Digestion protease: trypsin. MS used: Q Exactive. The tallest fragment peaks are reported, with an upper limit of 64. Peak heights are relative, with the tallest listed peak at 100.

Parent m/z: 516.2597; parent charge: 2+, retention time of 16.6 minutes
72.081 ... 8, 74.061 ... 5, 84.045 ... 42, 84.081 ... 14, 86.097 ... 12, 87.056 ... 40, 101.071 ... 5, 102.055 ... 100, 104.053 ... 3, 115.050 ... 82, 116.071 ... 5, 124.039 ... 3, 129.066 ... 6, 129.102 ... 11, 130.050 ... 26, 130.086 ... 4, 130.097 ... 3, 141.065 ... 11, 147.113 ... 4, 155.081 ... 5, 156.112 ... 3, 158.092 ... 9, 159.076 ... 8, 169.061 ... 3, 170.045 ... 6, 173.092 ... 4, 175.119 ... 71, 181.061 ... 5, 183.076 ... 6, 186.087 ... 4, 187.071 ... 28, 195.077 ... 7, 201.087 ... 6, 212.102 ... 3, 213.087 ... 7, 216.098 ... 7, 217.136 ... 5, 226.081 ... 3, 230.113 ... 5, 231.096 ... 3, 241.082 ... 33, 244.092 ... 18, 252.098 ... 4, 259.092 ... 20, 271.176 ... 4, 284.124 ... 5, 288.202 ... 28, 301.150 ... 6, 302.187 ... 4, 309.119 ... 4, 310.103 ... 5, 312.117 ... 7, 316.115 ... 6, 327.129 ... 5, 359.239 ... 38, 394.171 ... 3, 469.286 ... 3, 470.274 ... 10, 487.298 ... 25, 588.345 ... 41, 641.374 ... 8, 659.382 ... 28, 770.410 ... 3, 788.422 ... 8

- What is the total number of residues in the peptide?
  It has 10 residues.

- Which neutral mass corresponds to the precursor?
  By the relation M = (m/z − 1.00728) × 2, M is 1030.505 Da.

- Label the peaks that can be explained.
  102.055 = E immonium; 115.050 = b(2); 175.119 = y(1); 84.045 = E-H2O immonium; 588.345 = y(5); 87.056 = a(2); 359.239 = y(3); 241.082 = EE-H2O internal; 187.071 = GE internal; 288.202 = y(2); 659.382 = y(6); 487.298 = y(4); 259.092 = EE internal; 244.092 = b(3); 86.097 = L/I immonium; 470.274 = y(4)-NH3; 158.092 = y(1)-NH3; 641.374 = y(6)-H2O; 788.422 = y(7); 159.076 = GE-CO internal; 216.098 = a(3); 301.150 = ATQ internal; 183.076 = EA-H2O internal; 316.115 = GEE internal; 201.087 = EA internal; 74.061 = T immonium; 230.113 = TQ internal; 155.081 = AT-H2O internal; 101.071 = Q immonium; 173.092 = AT internal; 271.176 = y(2)-NH3; 169.061 = GE-H2O internal; 770.410 = y(7)-H2O; 231.096 = EE-CO internal; 226.081 = b(3)-H2O; 469.286 = y(4)-H2O; 212.102 = TQ-H2O internal

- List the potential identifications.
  {"GGEEATQAIR": "99%"}

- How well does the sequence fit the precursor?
  The theoretical m/z is 516.2594, which gives an error of +0.5 ppm.

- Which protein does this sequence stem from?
  Putative 2Fe-2S ferredoxin (cbiW, O87688), residues 27 to 36; number of other genes with the same peptide: 6.

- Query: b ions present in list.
  b2 and b3.